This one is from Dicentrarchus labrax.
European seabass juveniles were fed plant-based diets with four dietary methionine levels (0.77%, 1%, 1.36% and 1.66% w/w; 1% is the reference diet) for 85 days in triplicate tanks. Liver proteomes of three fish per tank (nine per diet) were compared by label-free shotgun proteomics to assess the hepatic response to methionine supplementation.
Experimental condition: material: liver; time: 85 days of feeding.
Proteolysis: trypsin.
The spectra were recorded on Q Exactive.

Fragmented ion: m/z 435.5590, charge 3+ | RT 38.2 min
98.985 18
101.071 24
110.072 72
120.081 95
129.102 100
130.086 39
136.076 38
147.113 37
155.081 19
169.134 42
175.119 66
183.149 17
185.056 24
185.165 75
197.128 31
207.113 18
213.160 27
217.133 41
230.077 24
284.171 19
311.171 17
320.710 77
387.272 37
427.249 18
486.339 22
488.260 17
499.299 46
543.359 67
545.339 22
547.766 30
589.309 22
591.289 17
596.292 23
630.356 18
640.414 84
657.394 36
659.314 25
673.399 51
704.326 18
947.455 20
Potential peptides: {"LPFDKDTGFHK": "very strong, 99%"}
Modifications: none
Calculated mass: 1303.6561 Da
Bond coverage: 7 of 10
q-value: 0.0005
From protein: SRA stem-loop interacting RNA binding protein (slirp, A0A8C4DS00)
Position in protein: 40-50
Organism: Dicentrarchus labrax
Annotation: 110.072 immonium H, 120.081 immonium F, 129.102 y1-18, 130.086 y1-17, 147.113 y1, 183.149 a2, 284.171 y2, 488.260 y4, 547.766 y9(2+), 589.309 y5, 596.292 y10(2+), 704.326 internal-PFDKDT, 947.455 y8